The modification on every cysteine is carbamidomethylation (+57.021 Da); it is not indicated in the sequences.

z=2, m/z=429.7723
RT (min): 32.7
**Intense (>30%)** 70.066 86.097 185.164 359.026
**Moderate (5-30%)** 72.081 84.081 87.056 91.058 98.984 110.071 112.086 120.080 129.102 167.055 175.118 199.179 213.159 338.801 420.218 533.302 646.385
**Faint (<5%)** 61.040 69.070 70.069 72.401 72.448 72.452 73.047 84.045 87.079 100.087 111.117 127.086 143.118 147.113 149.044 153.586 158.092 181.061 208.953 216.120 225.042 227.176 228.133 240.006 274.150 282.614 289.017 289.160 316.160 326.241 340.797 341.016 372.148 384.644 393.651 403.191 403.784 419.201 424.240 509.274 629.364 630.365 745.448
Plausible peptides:
#1 IVILSGTR 99%
Modified residues: none; Elemental formula: C38H71N11O11; Bond coverage: 5 of 7; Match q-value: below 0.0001; Source protein: Pyruvate kinase (pykA, A0A0K2GA77); Position in protein: 459-466; Protein's organism: Nitrospira moscoviensis; Neutral mass: 857.530 Da
Peak assignments:
86.097 immonium L/I
185.164 a(2)
646.385 y(6)
213.159 b(2)
72.081 immonium V
533.302 y(5)
420.218 y(4)
199.179 internal IL-CO
112.086 immonium R-NH3
175.118 y(1)
403.191 y(4)-NH3
227.176 internal IL
158.092 y(1)-NH3
326.241 b(3)
745.448 y(7)
316.160 y(3)-NH3
629.364 y(6)-NH3

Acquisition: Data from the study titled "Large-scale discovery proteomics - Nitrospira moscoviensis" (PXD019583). The sample was sourced from Nitrospira moscoviensis. Conditions of this sample: run type: fraction series; strain: M-1; genome: NZ_CP011801.1; material: cells; medium: NOB mineral salts medium with nitrite; setting: membrane bioreactor, steady state; extract: soluble protein fraction, high pH reversed-phase fractionated; fraction: high pH fraction 6. For digestion, trypsin was used. Spectra were acquired on Q Exactive.